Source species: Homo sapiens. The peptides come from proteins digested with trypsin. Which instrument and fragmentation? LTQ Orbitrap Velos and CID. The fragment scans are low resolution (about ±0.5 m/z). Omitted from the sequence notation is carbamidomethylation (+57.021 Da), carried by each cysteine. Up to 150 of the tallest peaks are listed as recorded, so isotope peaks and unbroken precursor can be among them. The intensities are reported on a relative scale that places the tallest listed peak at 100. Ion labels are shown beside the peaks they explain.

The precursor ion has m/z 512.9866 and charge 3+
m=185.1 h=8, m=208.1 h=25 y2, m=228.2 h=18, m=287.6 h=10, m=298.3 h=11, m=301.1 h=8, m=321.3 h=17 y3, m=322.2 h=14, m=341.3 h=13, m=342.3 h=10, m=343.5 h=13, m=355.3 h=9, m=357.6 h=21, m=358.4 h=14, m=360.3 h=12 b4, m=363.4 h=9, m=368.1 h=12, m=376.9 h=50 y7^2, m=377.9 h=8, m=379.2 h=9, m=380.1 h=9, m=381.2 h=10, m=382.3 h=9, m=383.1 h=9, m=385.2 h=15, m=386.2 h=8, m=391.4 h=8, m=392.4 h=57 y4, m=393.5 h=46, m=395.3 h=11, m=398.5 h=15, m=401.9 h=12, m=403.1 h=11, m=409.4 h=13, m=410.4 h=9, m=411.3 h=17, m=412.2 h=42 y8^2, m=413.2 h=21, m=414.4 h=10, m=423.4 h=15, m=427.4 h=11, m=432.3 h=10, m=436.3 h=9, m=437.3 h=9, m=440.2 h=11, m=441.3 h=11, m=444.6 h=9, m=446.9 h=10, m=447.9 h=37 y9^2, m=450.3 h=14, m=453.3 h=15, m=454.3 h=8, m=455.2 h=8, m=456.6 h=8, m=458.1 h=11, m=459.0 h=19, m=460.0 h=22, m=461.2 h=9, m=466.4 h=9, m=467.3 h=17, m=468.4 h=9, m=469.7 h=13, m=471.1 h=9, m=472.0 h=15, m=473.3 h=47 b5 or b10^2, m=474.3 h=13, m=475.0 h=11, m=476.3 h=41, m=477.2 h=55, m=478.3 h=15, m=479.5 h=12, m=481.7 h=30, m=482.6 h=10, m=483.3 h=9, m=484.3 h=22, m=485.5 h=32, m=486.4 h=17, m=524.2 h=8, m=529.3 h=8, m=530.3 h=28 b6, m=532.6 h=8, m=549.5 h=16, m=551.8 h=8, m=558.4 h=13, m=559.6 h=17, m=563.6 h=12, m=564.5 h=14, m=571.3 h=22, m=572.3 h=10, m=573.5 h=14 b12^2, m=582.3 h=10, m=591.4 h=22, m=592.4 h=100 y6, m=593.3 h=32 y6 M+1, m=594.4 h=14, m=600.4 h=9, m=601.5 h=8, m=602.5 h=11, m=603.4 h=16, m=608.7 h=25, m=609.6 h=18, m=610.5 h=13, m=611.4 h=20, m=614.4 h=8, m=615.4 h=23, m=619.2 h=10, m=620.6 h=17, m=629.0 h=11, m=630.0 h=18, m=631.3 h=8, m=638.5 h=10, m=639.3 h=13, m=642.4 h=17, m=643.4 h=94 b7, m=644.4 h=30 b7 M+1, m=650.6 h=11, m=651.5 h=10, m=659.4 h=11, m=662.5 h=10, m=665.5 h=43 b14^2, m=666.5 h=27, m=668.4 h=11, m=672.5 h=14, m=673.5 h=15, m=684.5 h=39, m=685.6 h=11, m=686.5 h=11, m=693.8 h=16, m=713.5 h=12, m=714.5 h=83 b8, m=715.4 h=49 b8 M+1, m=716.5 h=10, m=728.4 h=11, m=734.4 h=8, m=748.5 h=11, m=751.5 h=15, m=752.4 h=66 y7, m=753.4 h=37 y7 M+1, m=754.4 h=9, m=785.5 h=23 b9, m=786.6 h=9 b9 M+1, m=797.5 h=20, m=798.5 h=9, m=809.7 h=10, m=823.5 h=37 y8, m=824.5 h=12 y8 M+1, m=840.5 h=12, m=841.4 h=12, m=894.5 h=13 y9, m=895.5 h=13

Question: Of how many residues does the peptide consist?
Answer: Number of residues: 16.

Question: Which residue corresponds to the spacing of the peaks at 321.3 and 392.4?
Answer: The distance between the peaks is 71.1, which fits the residue mass of alanine (A), 71.0.

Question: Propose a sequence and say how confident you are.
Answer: K(+4)GGLIGLAACSIALGK(+4) (confident)

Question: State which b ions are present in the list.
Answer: b4, b6, b7, b8, b9, b12 and b14.

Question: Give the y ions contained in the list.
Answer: y2, y3, y4, y6, y7, y8 and y9.

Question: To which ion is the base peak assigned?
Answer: The signal at m/z 592.4 is annotated y6: the last 6 residues (SIALGK), charge 1+.

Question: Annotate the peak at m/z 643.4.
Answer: Peak at m/z 643.4, assigned b7: the first 7 residues (KGGLIGL), charge 1+.